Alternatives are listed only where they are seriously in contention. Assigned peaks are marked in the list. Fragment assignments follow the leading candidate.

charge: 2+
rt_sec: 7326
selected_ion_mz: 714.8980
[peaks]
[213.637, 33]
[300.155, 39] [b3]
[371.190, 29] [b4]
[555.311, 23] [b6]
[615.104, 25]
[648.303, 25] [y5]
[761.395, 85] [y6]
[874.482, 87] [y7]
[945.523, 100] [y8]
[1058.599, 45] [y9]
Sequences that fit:
* GELALAILVENMR | 99%
Modifications: none
Chemical formula: C62H109N17O19S
Calculated mass: 1427.7806 Da
Matched intensity: 88%
Cleavages seen: 6 of 12
Neutral mass: 1427.781 Da

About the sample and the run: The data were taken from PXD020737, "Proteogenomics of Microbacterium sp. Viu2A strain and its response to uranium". The sample was obtained from Microbacterium sp. The sample: strain: Viu2A. The digesting enzyme was trypsin. Spectrometer: Q Exactive HF.